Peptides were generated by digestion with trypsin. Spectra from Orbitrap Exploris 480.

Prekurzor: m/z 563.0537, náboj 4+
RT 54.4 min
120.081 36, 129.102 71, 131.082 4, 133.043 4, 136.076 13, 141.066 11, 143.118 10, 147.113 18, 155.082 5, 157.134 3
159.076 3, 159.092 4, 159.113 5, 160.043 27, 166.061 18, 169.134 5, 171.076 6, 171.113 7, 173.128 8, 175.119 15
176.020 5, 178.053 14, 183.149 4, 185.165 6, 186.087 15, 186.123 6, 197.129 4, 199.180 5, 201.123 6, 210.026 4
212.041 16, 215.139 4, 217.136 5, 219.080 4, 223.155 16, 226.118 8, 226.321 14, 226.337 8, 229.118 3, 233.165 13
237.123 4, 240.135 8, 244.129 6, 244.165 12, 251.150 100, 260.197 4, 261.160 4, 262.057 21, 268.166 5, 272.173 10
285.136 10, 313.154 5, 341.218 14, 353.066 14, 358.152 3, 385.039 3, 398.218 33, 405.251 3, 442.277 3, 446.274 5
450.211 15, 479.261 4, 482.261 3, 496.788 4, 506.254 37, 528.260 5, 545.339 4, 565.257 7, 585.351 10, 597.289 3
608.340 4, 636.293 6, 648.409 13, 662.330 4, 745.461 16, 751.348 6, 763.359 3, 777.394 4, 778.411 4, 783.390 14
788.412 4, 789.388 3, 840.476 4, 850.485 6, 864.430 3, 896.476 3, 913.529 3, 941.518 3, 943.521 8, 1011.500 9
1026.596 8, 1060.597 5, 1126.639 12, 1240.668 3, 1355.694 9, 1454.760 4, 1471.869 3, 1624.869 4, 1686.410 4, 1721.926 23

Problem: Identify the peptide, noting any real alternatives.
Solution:
#1 ANVDKPGLVDDFKNKYNALK [0.99]

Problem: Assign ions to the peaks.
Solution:
  120.081 F immonium
  129.102 y1-H2O
  136.076 Y immonium
  147.113 y1
  186.087 b2
  260.197 y2
  398.218 b8(2+)
  608.340 y5
  778.411 b8-NH3
  850.485 y7
  1240.668 y10
  1355.694 y11
  1454.760 y12
  1624.869 y14
  1721.926 y15